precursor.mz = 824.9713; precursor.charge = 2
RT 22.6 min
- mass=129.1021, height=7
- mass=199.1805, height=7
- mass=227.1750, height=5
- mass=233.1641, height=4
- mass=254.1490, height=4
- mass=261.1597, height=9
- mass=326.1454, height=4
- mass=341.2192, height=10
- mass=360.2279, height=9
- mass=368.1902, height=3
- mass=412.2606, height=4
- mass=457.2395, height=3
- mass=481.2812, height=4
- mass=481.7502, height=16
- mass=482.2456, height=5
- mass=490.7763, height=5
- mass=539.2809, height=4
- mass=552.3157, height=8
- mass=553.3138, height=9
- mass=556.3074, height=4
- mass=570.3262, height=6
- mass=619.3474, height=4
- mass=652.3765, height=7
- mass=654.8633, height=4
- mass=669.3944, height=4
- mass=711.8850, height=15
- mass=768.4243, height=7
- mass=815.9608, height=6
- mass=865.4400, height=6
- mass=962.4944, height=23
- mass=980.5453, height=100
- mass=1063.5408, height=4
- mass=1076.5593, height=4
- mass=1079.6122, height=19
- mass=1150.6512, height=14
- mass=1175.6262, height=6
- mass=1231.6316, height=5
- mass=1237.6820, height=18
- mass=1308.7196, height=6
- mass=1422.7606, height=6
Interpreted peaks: a2 at 199.1805, b2 at 227.1750, b3 at 341.2192, b5-18 at 481.2812, y9^2+ at 490.7763, b6-18 at 552.3157, b6 at 570.3262, y12^2+ at 619.3474, y13^2+ at 654.8633, b7 at 669.3944, y14^2+ at 711.8850, y15^2+ at 768.4243, p-18^2+ at 815.9608, y9 at 980.5453, y10 at 1079.6122, y11 at 1150.6512, y12 at 1237.6820, y13 at 1308.7196, y14 at 1422.7606
Sequence: LLNASAVPCKVHLGAR
Assignment confidence: confident
Monoisotopic mass: 1647.9243 Da | Precursor error: +2.3 ppm | Bonds covered: 7 of 15 | Source protein: Tubulin/FtsZ GTPase (Amuc_0152, B2ULV2) | Protein positions: 51-66 | Precursor neutral mass: 1647.928 Da
Looks chimeric with: AVTVTGQAAQTVDPATPPTGQAYTK (3+), giving y8 at 865.4400, y9 at 962.4944, y10 at 1063.5408, y12 at 1231.6316

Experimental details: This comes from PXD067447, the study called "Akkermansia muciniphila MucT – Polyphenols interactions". Organism of origin: Akkermansia muciniphila ATCC BAA-835. Sample conditions: strain: MucT (ATCC BAA-835); material: cells; medium: basal medium; treatment: vehicle control; time: 21 h. Proteolysis was carried out with trypsin. Spectra were acquired by HCD fragmentation; the instrument was Orbitrap Exploris 480.